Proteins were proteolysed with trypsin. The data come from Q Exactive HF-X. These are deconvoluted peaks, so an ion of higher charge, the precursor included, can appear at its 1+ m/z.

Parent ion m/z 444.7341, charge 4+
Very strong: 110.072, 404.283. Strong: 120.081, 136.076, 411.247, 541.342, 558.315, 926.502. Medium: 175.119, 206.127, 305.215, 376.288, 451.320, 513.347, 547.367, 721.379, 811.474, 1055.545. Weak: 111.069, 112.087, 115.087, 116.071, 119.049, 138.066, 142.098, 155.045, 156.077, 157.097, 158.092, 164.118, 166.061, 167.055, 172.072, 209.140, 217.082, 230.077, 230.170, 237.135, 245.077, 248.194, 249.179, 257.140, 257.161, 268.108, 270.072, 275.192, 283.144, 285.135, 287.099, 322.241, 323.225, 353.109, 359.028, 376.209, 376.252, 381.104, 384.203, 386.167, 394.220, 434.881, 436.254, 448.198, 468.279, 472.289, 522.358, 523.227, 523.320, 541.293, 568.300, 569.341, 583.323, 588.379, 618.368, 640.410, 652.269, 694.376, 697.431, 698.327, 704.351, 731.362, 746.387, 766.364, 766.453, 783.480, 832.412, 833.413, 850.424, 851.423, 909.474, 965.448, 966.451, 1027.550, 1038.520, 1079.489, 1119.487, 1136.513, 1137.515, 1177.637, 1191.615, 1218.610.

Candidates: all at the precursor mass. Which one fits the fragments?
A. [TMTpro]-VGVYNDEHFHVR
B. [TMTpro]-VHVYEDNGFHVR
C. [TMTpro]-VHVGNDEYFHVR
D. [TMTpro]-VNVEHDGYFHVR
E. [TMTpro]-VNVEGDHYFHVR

Answer: C

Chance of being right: 99%
Peak identities: y1 175.119, y3 411.247, y3++ 206.127, y4 558.315, y5 721.379, y6 850.424, y7 965.448, y8 1079.489, y9 1136.513, b1 404.283, b2 541.342, b3 640.410, b4 697.431, b5 811.474, b6 926.502, b7 1055.545, b8 1218.610, y1-NH3 158.092, y2-NH3 257.161, y3-NH3 394.220, y4-NH3 541.293, y5-NH3 704.351, y6-H2O 832.412, y9-NH3 1119.487, b6-NH3 909.474, b7-NH3 1038.520, a1 376.288, a2 513.347, a5 783.480, a7 1027.550, VG internal 157.097, GN internal 172.072, HV-CO internal 209.140, DE-CO internal 217.082, ND internal 230.077, HV internal 237.135, DE internal 245.077, FH-CO internal 257.140, FH internal 285.135, GND internal 287.099, FHV internal 384.203, VGND internal 386.167, YFH internal 448.198, imm(H) 110.072, imm(R-NH3) 112.087, imm(F) 120.081, imm(Y) 136.076, tag ion 305.215